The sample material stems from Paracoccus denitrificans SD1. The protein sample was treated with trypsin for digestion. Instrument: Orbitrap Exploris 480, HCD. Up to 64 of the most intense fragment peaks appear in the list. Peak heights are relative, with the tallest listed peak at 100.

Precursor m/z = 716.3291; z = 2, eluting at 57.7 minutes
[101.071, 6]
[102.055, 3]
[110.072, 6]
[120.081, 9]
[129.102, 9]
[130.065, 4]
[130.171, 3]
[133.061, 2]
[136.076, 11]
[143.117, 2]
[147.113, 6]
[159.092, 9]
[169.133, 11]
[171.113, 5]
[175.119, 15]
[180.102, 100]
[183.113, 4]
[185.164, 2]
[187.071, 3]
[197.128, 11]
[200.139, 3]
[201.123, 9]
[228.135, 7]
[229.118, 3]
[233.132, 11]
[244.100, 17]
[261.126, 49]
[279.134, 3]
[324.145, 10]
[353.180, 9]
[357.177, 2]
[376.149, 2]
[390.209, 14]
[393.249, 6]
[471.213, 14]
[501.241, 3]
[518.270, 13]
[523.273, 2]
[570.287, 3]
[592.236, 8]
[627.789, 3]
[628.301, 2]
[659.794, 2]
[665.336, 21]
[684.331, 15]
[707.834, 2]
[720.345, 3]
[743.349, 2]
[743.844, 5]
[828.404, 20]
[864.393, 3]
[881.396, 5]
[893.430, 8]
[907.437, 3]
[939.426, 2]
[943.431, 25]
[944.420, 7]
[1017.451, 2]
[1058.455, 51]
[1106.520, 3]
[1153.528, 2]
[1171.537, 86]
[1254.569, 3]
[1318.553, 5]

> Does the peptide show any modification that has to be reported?
The answer is yes: oxidation on M2.

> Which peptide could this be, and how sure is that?
IM[+15.9949]IDDYFQGGTR, 0.99

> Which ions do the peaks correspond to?
101.071: immonium Q
120.081: immonium F
136.076: immonium Y
175.119: y1
197.128: b2-CH4SO
201.123: internal ID-CO
229.118: internal ID
233.132: a2
261.126: b2
390.209: y4
501.241: y5-NH3
518.270: y5
627.789: y11-CH4SO++
659.794: y11++
665.336: y6
684.331: p-CH4SO++
828.404: y7
943.431: y8
1058.455: y9
1153.528: y10-H2O
1171.537: y10
1254.569: y11-CH4SO
1318.553: y11